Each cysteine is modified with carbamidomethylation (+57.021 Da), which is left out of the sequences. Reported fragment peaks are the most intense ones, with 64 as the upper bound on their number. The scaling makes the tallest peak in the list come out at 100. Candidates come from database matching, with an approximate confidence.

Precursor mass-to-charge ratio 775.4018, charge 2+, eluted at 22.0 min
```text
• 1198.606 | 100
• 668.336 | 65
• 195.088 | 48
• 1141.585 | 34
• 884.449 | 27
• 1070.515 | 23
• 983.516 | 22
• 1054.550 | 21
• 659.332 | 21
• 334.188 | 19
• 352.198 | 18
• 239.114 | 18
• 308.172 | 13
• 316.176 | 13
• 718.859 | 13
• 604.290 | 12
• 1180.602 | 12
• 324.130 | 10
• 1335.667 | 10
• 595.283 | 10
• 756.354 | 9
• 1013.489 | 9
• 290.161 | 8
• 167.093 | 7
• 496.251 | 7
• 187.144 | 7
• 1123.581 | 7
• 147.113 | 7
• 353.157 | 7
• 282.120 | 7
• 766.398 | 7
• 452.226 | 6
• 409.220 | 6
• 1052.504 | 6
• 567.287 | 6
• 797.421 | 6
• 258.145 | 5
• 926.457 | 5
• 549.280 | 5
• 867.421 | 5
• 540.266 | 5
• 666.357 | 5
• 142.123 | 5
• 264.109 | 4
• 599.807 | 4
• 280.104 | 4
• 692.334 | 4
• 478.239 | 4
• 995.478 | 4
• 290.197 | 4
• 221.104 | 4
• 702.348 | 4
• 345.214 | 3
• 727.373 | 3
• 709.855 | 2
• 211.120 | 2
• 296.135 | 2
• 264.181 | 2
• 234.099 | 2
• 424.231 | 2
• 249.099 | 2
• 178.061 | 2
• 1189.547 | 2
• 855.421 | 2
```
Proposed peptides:
1. LTHGSAVSTRTYEK [very strong]
Monoisotopic mass: 1548.7896 Da | Matched intensity: 77% | Cleavages seen: 10 of 13 | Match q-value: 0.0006 | From protein: Heart-type fatty acid-binding protein (FABP3, Q9XSI5) | Specificity: one end was not made by the enzyme
Peak assignments:
mz,ion
147.11,y1
540.27,y4
797.42,y6
884.45,y7
983.52,y8
1054.55,y9
1141.59,y10
1198.61,y11
599.81,y11++
1335.67,y12
668.34,y12++
718.86,y13++
352.20,b3
409.22,b4
496.25,b5
567.29,b6
666.36,b7
702.35,b13++
258.15,y2-H2O
867.42,y7-NH3
1123.58,y10-H2O
1180.60,y11-H2O
659.33,y12-H2O++
709.86,y13-H2O++
334.19,b3-H2O
478.24,b5-H2O
549.28,b6-H2O
187.14,a2
766.40,p-H2O++
167.09,internal HG-CO
195.09,internal HG
211.12,internal TH-CO
221.10,internal TH-H2O
239.11,internal TH
264.11,internal HGS-H2O
282.12,internal HGS
296.14,internal THG
353.16,internal HGSA

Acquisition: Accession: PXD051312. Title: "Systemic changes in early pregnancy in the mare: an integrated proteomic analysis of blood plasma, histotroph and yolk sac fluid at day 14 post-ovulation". Organism: Equus caballus. Plasma lysed in Na2CO3 with inhibitors, sonicated, urea/thiourea denatured, reduced (DTT), alkylated (iodoacetamide), Lys-C/trypsin digested, lipids precipitated with formic acid, desalted; processed in batches of 12; LC-MS/MS on Orbitrap (Exactive Plus / Exploris 480). The protein sample was treated with trypsin for digestion. Fragmentation was carried out by HCD.